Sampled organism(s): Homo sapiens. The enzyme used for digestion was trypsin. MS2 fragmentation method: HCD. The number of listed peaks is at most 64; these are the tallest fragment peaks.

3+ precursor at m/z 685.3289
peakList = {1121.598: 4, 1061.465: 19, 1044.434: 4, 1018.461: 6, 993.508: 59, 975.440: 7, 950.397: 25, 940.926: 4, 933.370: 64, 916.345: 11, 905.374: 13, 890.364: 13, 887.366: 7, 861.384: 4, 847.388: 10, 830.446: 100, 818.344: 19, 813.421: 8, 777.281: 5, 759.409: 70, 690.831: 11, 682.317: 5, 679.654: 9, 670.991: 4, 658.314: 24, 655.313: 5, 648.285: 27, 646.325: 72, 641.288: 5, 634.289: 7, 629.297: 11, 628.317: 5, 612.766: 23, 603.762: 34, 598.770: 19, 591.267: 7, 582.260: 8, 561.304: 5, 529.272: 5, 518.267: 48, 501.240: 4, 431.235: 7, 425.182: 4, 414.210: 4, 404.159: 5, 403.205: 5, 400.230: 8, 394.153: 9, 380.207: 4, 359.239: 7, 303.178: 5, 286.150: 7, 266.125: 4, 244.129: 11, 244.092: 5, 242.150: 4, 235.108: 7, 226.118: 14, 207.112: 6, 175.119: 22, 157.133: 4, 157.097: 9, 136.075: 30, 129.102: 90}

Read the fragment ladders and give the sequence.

Taking the precursor at m/z 685.3289 with its charge of 3+, we get a neutral mass of 2052.965 Da.

Take water plus a proton (19.018) as the start and read the y series from the C-terminus:
y1 175.119: +156.101 = R
y2 303.178: +128.059 = Q
y3 431.235: +128.057 = Q
y4 518.267: +87.032 = S
y5 646.325: +128.058 = Q
y6 759.409: +113.084 = L/I
y7 830.446: +71.037 = A
y8 993.508: +163.062 = Y
y9 1121.598: +128.090 = K
How far from the last y ion to MH+? 932.37 = a stretch of undetermined residues

The b series goes from the N-terminus, and its starting value is a proton (1.007):
b 157.097: +156.090 = perhaps R, or G + V (order unknown)
b 244.129: +87.032 = S
b 400.230: +156.101 = R
b 529.272: +129.042 = E
b 658.314: +129.042 = E
b 818.344: +160.030 = C(+57.02)
b 933.370: +115.026 = D
b 1061.465: +128.095 = K

These steps get as far as <156.090>SREEC[Carbamidomethyl]DKYALQSQQR, leaving the gaps open. Leu and Ile weigh the same, so both are written L.

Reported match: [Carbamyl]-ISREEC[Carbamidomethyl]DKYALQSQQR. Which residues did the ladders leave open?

[Carbamyl]-I weighs 156.090, for the gap of 156.090.
Total: 2052.965 Da calculated, 2052.965 Da from the precursor.

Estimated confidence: near certain
Assigned peaks: 830.446 -> y7+ | 129.102 -> a1+ | 646.325 -> y5+ | 759.409 -> y6+ | 933.370 -> b7+ | 993.508 -> y8+ | 518.267 -> y4+ | 603.762 -> b9-H2O++ | 136.075 -> immonium Y | 648.285 -> b10++ | 658.314 -> b5+ | 612.766 -> b9++ | 175.119 -> y1+ | 818.344 -> b6+ | 1061.465 -> b8+ | 226.118 -> b2-H2O+ | 905.374 -> a7+ | 629.297 -> y5-NH3+ | 916.345 -> b7-NH3+ | 244.129 -> b2+ | 157.097 -> b1+ | 679.654 -> prec-NH3+++ | 400.230 -> b3+ | 813.421 -> y7-NH3+ | 286.150 -> y2-NH3+ | 431.235 -> y3+ | 235.108 -> int YA | 207.112 -> int YA-CO | 561.304 -> y9++ | 628.317 -> y5-H2O+ | 641.288 -> b5-NH3+ | 303.178 -> y2+ | 529.272 -> b4+ | 404.159 -> int C[Carbamidomethyl]DK | 501.240 -> y4-NH3+ | 1044.434 -> b8-NH3+ | 242.150 -> int LQ | 940.926 -> y15-NH3++ | 380.207 -> y6++ | 414.210 -> y3-NH3+ | 1121.598 -> y9+